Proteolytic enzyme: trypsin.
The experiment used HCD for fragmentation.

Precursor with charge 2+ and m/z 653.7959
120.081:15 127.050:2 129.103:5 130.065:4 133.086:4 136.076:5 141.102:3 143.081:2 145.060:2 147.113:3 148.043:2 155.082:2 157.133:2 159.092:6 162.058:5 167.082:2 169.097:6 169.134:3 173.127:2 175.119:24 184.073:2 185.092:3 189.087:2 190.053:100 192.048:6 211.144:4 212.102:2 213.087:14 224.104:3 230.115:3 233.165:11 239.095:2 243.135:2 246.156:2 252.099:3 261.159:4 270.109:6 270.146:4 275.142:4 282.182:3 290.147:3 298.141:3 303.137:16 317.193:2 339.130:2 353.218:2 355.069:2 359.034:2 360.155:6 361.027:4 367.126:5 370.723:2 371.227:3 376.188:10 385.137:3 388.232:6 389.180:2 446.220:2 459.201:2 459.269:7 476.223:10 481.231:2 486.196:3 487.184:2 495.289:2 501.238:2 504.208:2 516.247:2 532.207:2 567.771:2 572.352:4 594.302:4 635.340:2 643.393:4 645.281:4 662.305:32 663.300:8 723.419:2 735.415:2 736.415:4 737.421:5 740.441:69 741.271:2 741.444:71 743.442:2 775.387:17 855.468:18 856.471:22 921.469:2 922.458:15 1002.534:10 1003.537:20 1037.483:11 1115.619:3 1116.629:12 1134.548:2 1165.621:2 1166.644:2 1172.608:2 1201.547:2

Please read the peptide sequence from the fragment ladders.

Precursor m/z 653.7959 at 2+ works out to 1305.577 Da neutral mass.

y series, C-terminal residue first, counted from water plus a proton (19.018):
y1 175.119: +156.101 = R
y2 290.147: +115.028 = D
y3 476.223: +186.076 = W
y4 662.305: +186.082 = W
y5 775.387: +113.082 = L/I
y6 922.458: +147.071 = F
y7 1037.483: +115.025 = D
y8 1134.548: +97.065 = P
Going from the last y ion to the whole peptide (MH+): 172.04 = a gap, perhaps D + G

b ladder, starting at 1.007 for a proton, read from the N-terminus:
b(n) 270.109: +269.102 = residues not identified by this step
b(n) 385.137: +115.028 = D
b(n) 532.207: +147.070 = F
b(n) 645.281: +113.074 = L/I

Reading, N- to C-terminus: <gap 172.04>PDFLWWDR (unresolved stretches are given as masses). L = Leu or Ile.

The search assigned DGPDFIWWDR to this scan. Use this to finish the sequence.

- DG: calculated 172.048, observed 172.04
Calculated mass 1305.578 Da; observed 1305.577 Da.

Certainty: 0.99
Peaks accounted for: 662.305 = y(4); 175.119 = y(1); 775.387 = y(5); 922.458 = y(6); 120.081 = Imm-F; 1037.483 = y(7); 376.188 = internal DFI; 476.223 = y(3); 159.092 = Imm-W; 270.109 = b(3); 360.155 = internal PDF; 367.126 = b(4)-H2O; 645.281 = b(6); 252.099 = b(3)-H2O; 290.147 = y(2); 385.137 = b(4); 145.060 = a(2); 532.207 = b(5); 459.201 = y(3)-NH3; 1134.548 = y(8); 504.208 = a(5); 567.771 = y(8)^2